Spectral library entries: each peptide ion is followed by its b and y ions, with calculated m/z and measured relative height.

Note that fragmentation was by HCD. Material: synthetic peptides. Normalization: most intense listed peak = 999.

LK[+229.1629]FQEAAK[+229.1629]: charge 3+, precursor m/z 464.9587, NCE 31
224.160 40 <y2++> | 236.178 20 <b2++> | 259.679 10 <y3++> | 309.712 30 <b3++> |
373.742 40 <b4++> | 376.276 569 <y1> | 438.263 40 <b5++> | 447.313 719 <y2> |
471.349 999 <b2> | 473.782 10 <b6++> | 518.350 819 <y3> | 618.418 280 <b3> |
640.392 40 <y7++> | 647.393 659 <y4> | 746.476 70 <b4> | 775.451 60 <y5> |
875.519 20 <b5>

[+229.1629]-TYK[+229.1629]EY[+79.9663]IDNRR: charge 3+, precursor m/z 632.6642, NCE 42
175.119 999 <y1> | 223.135 90 <y3++> | 280.649 10 <y4++> | 331.220 190 <y2> |
426.273 60 <b3++> | 445.263 250 <y3> | 490.794 160 <b4++> | 494.281 70 <b2> |
560.290 10 <y4> | 612.309 80 <b5++> | 668.851 30 <b6++> | 726.365 170 <b7++> |
783.386 50 <y9++> | 861.437 40 <b9++> | 980.582 10 <b4>

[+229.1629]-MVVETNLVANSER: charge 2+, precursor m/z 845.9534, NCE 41
175.119 519 <y1> | 304.162 90 <y2> | 361.211 999 <b1> | 391.194 90 <y3> |
460.279 619 <b2> | 505.237 70 <y4> | 559.348 320 <b3> | 576.274 110 <y5> |
675.342 70 <y6> | 688.390 250 <b4> | 788.426 60 <y7> | 789.438 150 <b5> |
902.469 60 <y8> | 903.481 340 <b6> | 1003.517 130 <y9> | 1016.565 90 <b7> |
1115.633 20 <b8> | 1132.559 80 <y10> | 1231.628 100 <y11> | 1330.696 70 <y12>